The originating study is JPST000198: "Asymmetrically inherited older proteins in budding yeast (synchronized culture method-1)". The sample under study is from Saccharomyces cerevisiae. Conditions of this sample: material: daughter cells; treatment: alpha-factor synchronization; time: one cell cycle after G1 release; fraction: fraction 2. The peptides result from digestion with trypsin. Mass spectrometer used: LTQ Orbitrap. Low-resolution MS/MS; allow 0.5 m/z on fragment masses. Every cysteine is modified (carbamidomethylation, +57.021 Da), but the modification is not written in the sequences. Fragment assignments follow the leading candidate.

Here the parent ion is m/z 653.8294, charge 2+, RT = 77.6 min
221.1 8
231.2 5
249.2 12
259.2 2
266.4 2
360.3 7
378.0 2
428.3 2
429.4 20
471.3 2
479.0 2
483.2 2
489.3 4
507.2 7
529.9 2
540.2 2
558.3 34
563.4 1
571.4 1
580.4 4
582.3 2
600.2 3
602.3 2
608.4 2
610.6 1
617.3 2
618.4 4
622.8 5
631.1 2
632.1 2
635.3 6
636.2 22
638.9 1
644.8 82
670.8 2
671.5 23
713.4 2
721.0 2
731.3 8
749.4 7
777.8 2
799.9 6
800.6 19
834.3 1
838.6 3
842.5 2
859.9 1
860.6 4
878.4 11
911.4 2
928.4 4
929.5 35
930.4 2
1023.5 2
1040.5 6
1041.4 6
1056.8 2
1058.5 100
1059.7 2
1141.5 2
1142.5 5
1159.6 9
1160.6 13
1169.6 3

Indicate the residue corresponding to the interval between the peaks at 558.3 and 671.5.
The spacing comes out at 113.2. That corresponds to leucine or isoleucine (L/I), residue mass 113.1.

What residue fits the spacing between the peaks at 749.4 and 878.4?
Observed 129.0, residue mass 129.0, matched to glutamate (E).

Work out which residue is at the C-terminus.
Lysine, K.

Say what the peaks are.
266.4  y2 +LK[Label:13C(6)]
429.4  y3 +Y
558.3  y4 +E
671.5  y5 +I
800.6  y6 +E
929.5  y7 +E
1058.5  y8 +E
529.9  y8++
1159.6  y9 +T
580.4  y9++
249.2  b2 +FT
507.2  b4 +EE
636.2  b5 +E
749.4  b6 +I
878.4  b7 +E
1041.4  b8 +Y
1040.5  y8-H2O
1142.5  y9-NH3
231.2  b2-H2O
360.3  b3-H2O
489.3  b4-H2O
618.4  b5-H2O
731.3  b6-H2O
1023.5  b8-H2O
221.1  a2
644.8  precursor-H2O++
930.4  y7 isotope
1059.7  y8 isotope

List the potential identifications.
#1 FTEEEIEYLK[Label:13C(6)] (99%)

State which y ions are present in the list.
y2, y3, y4, y5, y6, y7, y8 and y9.